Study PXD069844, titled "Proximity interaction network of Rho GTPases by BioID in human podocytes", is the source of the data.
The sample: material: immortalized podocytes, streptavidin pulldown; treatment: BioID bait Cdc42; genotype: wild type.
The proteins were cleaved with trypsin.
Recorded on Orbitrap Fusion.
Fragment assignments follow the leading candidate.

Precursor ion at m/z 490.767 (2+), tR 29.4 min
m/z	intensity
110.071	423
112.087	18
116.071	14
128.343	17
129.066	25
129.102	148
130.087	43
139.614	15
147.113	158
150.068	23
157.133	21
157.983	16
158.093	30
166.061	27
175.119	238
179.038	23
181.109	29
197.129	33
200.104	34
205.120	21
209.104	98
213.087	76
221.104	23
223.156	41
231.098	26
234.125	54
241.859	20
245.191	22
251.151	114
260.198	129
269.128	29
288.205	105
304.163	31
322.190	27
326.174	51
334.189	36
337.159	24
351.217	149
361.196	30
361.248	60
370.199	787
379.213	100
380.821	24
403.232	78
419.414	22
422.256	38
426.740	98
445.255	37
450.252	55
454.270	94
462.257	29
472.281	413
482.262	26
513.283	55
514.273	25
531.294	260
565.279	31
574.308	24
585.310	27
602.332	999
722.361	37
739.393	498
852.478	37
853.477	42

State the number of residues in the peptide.
Length: 8 residues.

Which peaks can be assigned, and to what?
ion	m/z
y1	175.119
y2	288.205
y4	531.294
y5	602.332
y6	739.393
y6++	370.199
b3	379.213
b4	450.252
y1-NH3	158.093
y4-H2O	513.283
y4-NH3	514.273
y5-NH3	585.310
y6-NH3	722.361
a3	351.217
a4	422.256
p-NH3++	482.262
internal-HA-CO	181.109
internal-HA	209.104
Imm-H	110.071
Imm-R-NH3	112.087

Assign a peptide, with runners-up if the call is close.
#1 LQHANELR | firm

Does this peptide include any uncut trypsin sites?
Missed cleavages: none.